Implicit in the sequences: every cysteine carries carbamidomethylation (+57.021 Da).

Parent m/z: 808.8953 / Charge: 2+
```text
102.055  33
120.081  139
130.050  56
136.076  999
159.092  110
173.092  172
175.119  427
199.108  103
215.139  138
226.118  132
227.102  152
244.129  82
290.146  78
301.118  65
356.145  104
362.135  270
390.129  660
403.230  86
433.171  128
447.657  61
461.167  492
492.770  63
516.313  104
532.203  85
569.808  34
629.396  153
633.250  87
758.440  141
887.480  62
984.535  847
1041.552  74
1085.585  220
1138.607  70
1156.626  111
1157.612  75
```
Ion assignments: {"175.119": "y1", "290.146": "y2", "403.230": "y3", "516.313": "y4", "629.396": "y5", "758.440": "y6", "887.480": "y7", "984.535": "y8", "492.770": "y8 2+", "1085.585": "y9", "1156.626": "y10", "390.129": "b3", "461.167": "b4", "532.203": "b5", "633.250": "b6", "1138.607": "y10-H2O", "569.808": "y10-H2O 2+", "362.135": "a3", "433.171": "a4", "173.092": "internal-AT", "199.108": "internal-TP", "226.118": "internal-AAT-H2O", "227.102": "internal-PE", "244.129": "internal-AAT", "356.145": "internal-PEE", "102.055": "E immonium", "136.076": "Y immonium"}
Interpretation: [Gln->pyro-Glu]-QDYAATPEELLLDR
Confidence in the match: 0.99
Explained intensity: 89%
Source protein: Catalase-peroxidase (katG, Q31MN3)
Species: Synechococcus elongatus
Order not fixed by the main ion series: Q1-Y3

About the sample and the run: Origin (species): Synechococcus elongatus PCC 7942 = FACHB-805. Sample details: strain: PCC 7942; material: isolated thylakoid membranes; genotype: wild type; medium: BG11; treatment: growth light (40 µmol photons m-2 s-1); time: 14 days. Digestion enzyme: trypsin. Instrument | Q Exactive.